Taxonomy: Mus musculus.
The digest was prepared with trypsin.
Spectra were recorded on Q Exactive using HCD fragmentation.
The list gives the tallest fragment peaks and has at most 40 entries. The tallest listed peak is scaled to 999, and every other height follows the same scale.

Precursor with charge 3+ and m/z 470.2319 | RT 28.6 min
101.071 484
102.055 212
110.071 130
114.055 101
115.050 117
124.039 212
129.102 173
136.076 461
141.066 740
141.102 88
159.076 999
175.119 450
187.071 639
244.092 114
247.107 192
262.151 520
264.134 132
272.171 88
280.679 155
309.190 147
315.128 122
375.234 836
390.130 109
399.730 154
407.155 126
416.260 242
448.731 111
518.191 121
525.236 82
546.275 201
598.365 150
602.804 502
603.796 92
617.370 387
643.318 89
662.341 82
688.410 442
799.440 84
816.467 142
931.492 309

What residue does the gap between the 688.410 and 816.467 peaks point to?
The residue matching the gap of 128.057 is glutamine (Q), residue mass 128.059.

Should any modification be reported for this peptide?
Yes, a diglycine remnant of ubiquitin on K8.

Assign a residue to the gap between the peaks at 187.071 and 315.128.
Peak-to-peak difference 128.057; matches glutamine (Q), residue mass 128.059.

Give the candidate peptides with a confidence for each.
GEQYDQAK[GG]LSR (secure)

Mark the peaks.
y1 175.119
y2 262.151
y3 375.234
y4 617.370
y4++ 309.190
y5 688.410
y6 816.467
y7 931.492
b2 187.071
b3 315.128
y6-NH3 799.440
y6-H2O++ 399.730
y9-H2O++ 602.804
a2 159.076
internal DQ 244.092
internal QYD 407.155
imm(Q) 101.071
imm(E) 102.055
imm(Y) 136.076

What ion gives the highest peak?
m/z 159.076 represents a2, namely the first 2 residues (GE), charge 1+, minus CO.

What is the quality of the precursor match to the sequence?
The calculated m/z comes out at 470.2320, for an error of -0.3 ppm.